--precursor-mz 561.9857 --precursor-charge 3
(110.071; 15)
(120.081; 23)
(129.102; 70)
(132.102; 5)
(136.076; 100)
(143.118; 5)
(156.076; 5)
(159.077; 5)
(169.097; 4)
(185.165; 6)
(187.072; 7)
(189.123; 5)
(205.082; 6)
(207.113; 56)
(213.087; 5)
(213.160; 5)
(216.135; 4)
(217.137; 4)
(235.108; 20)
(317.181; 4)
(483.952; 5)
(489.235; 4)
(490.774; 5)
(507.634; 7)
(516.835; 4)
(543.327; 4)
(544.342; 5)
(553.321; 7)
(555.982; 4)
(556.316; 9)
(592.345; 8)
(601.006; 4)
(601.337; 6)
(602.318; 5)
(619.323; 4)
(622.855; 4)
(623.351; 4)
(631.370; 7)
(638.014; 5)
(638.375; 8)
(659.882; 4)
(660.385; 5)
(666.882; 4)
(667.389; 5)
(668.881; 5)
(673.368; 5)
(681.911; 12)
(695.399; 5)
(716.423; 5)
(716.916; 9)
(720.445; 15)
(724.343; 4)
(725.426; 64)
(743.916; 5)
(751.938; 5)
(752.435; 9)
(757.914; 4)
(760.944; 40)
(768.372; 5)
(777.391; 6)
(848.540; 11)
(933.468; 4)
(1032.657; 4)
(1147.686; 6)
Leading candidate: YASSKDAIKKKFQGI [high]
Mods: none | Error: -0.2 ppm | Explained intensity: 63% | Species: Homo sapiens | Neutral mass: 1682.935 Da | Order taken from the database: S4-K5, A7-I8, K11-F12
Labelled peaks: y1+ (132.102), y2+ (189.123), y3+ (317.181), y5+ (592.345), y6+ (720.445), y7+ (848.540), y9+ (1032.657), y9++ (516.835), y10+ (1147.686), y12++ (681.911), y13++ (725.426), y13+++ (483.952), y14++ (760.944), y14+++ (507.634), b2+ (235.108), y13-H2O++ (716.423), y13-NH3++ (716.916), y14-H2O++ (751.938), y14-NH3++ (752.435), a2+ (207.113), precursor-H2O+++ (555.982), precursor-NH3+++ (556.316), internal AS (159.077), internal DA (187.072), internal SK (216.135), Imm-F (120.081), Imm-Y (136.076)

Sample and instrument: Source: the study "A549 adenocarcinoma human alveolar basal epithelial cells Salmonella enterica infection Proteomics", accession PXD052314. Species in the dataset: Escherichia coli and Homo sapiens. Experimental condition: strain: A549; material: cells. Take into account that no protease digestion was applied to these peptides. Instrument used: Orbitrap Exploris 480. Fragmentation used: HCD.